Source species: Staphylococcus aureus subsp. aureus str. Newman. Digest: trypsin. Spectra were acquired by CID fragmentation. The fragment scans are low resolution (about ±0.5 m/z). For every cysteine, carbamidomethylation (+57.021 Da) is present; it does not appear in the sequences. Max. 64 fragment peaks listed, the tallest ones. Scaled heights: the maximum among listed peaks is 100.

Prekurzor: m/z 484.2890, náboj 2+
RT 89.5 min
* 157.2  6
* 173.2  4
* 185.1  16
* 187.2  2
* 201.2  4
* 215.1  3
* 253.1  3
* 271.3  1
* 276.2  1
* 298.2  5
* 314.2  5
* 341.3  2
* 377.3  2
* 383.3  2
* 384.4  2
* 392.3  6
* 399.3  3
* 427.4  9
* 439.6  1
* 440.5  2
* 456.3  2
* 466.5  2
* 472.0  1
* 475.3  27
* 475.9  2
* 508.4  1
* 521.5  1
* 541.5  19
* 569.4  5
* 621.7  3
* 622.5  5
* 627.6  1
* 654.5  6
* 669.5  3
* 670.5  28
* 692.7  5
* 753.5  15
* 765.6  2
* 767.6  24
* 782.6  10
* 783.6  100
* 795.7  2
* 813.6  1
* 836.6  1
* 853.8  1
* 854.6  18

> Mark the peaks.
y(2) +WK(+8.01) at 341.3 | y(4) +EV at 569.4 | y(5) +T at 670.5 | y(6) +L at 783.6 | y(6) 2+ at 392.3 | y(7) +A at 854.6 | b(2) +IA at 185.1 | b(3) +L at 298.2 | b(4) +T at 399.3 | y(6)-H2O at 765.6 | y(6)-H2O 2+ at 383.3 | a(2) at 157.2 | p-H2O 2+ at 475.3

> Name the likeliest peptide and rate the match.
1. IALTEVWK(+8.01) (99%)

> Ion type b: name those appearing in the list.
b2, b3 and b4.